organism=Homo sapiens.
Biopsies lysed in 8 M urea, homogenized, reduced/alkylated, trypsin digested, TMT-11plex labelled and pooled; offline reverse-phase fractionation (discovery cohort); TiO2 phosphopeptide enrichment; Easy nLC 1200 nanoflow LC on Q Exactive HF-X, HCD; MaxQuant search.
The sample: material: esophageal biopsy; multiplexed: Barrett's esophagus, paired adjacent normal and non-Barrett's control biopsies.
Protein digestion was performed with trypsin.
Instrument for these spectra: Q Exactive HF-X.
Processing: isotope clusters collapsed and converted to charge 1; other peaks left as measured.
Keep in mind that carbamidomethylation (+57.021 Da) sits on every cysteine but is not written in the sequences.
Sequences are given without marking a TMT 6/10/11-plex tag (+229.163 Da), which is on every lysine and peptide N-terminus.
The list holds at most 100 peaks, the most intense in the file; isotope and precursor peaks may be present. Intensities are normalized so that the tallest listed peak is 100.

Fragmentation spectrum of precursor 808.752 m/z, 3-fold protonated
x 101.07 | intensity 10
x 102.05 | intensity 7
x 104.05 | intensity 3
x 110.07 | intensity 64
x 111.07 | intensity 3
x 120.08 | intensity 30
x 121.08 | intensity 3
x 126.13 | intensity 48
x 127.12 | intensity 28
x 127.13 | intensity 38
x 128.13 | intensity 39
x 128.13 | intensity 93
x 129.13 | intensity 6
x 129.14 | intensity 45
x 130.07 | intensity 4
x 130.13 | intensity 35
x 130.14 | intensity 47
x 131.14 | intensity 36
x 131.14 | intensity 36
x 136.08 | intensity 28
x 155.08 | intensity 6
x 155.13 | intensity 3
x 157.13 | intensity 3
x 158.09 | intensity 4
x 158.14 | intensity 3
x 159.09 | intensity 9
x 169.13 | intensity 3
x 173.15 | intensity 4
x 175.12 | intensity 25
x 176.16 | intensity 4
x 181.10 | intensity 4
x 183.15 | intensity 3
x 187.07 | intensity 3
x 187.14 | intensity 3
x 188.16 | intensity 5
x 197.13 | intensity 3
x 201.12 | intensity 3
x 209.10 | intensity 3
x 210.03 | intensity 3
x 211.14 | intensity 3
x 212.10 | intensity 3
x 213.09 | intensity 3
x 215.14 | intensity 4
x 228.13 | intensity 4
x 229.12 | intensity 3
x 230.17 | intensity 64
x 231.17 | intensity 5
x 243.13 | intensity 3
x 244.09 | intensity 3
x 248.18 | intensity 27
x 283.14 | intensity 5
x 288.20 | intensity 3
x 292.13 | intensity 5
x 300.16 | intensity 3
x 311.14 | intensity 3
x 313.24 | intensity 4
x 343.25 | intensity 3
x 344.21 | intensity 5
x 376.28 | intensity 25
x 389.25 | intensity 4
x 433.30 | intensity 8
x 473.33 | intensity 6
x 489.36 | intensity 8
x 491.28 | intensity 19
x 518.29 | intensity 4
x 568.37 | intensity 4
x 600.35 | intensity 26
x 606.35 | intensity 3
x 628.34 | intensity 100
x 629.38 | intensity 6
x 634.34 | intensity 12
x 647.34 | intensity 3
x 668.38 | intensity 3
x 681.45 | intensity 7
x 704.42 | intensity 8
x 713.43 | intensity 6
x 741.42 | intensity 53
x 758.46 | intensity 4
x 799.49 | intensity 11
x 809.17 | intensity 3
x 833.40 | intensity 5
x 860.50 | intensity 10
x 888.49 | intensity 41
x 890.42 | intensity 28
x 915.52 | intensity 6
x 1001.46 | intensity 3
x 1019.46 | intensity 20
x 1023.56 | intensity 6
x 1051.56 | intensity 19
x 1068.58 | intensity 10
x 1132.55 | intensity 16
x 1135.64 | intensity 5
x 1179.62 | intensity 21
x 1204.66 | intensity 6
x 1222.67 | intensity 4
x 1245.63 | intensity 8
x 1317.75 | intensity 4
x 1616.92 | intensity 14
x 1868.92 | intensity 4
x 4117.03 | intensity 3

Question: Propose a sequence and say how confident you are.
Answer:
- NFHIFYQLLEGGEEETLR (confidence 0.99)

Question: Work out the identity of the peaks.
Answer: 175.12 y1, 288.20 y2, 389.25 y3, 518.29 y4, 647.34 y5, 833.40 y7, 890.42 y8, 1019.46 y9, 1132.55 y10, 1245.63 y11, 344.21 b1, 491.28 b2, 628.34 b3, 741.42 b4, 888.49 b5, 1051.56 b6, 1179.62 b7, 158.09 y1-NH3, 1001.46 y9-H2O, 600.35 a3, 713.43 a4, 860.50 a5, 1023.56 a6, 187.07 int. EG, 187.14 int. TL-CO, 197.13 int. TL-H2O, 215.14 int. TL, 243.13 int. LE, 244.09 int. EGG, 283.14 int. FY-CO, 292.13 int. YQ, 300.16 int. LEG, 311.14 int. FY, 101.07 imm(Q), 102.05 imm(E), 110.07 imm(H), 120.08 imm(F), 136.08 imm(Y), 230.17 cleaved tag, 126.13 reporter ion, 127.12 reporter ion, 127.13 reporter ion, 128.13 reporter ion, 128.13 reporter ion, 129.13 reporter ion, 129.14 reporter ion, 130.13 reporter ion, 130.14 reporter ion, 131.14 reporter ion, 131.14 reporter ion, 111.07 imm(H) M+1, 121.08 imm(F) M+1, 231.17 cleaved tag M+1

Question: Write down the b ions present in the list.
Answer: b1, b2, b3, b4, b5, b6 and b7.

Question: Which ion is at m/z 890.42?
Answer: Assignment for m/z 890.42: y8, i.e. the last 8 residues (GGEEETLR), charge 1+.